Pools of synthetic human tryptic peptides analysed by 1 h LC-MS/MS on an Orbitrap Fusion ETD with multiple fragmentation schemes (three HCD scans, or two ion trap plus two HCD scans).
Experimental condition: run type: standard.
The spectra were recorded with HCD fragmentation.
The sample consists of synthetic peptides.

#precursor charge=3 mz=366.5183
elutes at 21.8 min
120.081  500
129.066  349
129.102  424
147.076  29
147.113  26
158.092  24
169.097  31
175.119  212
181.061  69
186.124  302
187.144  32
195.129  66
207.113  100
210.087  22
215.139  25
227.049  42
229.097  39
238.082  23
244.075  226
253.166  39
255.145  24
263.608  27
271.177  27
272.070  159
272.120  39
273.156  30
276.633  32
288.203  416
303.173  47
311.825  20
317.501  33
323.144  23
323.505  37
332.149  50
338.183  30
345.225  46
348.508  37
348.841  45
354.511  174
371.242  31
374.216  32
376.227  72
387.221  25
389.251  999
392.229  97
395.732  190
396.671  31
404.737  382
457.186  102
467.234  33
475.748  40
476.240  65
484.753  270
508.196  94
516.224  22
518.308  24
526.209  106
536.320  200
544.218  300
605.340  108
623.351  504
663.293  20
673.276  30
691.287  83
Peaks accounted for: 389.251 is y3, 623.351 is y5, 120.081 is Imm-F, 288.203 is y2, 404.737 is y7++, 186.124 is y3-H2O++, 544.218 is b5-H2O, 484.753 is y8++, 175.119 is y1, 536.320 is y4, 395.732 is y7-H2O++, 272.070 is b2-H2O, 605.340 is y5-H2O, 457.186 is b4-H2O, 691.287 is b6-H2O, 376.227 is y6++, 195.129 is y3++, 476.240 is y8-NH3++, 303.173 is y5-H2O++, 475.748 is y8-H2O++, 229.097 is b4-H2O++, 323.505 is y8+++, 187.144 is int(TL-CO), 371.242 is y3-H2O, 396.671 is b7-H2O++, 273.156 is int(GKS), 271.177 is y2-NH3, 215.139 is int(TL), 518.308 is y4-H2O, 158.092 is y1-NH3, 255.145 is int(GKS-H2O)
Likeliest peptide: EC(+57.02)GKSFTLR
Certainty: confident, 99%
Could also be: nothing close
Modifications: carbamidomethylation on C2
Explained intensity: 69%
Precursor neutral mass: 1096.533 Da
Residues whose order the peaks leave open: none